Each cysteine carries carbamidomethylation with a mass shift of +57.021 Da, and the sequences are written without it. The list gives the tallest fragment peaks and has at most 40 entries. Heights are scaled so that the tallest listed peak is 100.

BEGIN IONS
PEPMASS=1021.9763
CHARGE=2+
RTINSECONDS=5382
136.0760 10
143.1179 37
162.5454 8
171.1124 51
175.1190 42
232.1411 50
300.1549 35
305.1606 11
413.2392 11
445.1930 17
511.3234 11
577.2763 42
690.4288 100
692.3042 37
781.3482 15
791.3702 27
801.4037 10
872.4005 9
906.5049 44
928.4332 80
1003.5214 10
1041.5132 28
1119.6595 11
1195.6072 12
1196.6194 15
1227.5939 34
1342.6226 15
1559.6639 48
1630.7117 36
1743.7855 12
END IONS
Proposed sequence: AVELAGCDWIHVDVMDGR
Conf.: 99%
Mods: only the fixed ones
Elemental formula: C87H135N25O28S2
Calculated monoisotopic mass: 2041.9350 Da
Protein: ribulose-phosphate 3-epimerase (KK1_001771, A0A151SL26)
Observed mass: 2041.938 Da
Residues the ladder does not order: A1-V2, G6-C7, V14-D16
Identified fragments:
* 175.1190 = y1
* 232.1411 = y2
* 577.2763 = y5
* 692.3042 = y6
* 791.3702 = y7
* 928.4332 = y8
* 1041.5132 = y9
* 1227.5939 = y10
* 1342.6226 = y11
* 1559.6639 = y13
* 1630.7117 = y14
* 1743.7855 = y15
* 872.4005 = y15++
* 171.1124 = b2
* 300.1549 = b3
* 413.2392 = b4
* 143.1179 = a2

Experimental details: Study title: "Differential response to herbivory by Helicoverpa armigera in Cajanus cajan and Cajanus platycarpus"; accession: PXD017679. The sample was obtained from Cajanus cajan. Conditions of this sample: material: leaf. enzyme=trypsin. The instrument in this experiment was Q Exactive HF.